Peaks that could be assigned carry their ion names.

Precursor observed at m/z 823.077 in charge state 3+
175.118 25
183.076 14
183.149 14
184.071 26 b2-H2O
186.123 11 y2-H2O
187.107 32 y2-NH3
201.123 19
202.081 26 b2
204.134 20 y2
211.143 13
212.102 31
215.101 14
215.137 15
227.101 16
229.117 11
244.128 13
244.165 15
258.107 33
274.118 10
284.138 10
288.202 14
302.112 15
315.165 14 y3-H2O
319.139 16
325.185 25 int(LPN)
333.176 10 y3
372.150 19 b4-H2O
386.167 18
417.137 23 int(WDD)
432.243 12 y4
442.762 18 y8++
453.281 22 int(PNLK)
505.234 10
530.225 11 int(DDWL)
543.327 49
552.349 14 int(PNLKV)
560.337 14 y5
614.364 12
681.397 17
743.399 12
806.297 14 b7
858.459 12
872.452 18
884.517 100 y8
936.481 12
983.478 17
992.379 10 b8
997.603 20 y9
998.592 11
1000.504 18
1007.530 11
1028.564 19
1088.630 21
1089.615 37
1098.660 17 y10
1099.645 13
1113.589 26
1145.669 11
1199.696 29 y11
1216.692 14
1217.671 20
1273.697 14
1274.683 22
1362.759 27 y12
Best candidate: [+57.0215]-SGTSWDDWLYTTLPNLKVEGK (75%)
Neutral mass: 2466.209 Da

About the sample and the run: This sample is of Phaeodactylum tricornutum origin. Conditions of this sample: material: cells. Protein cleavage by trypsin. Analysis was carried out on Q Exactive Plus.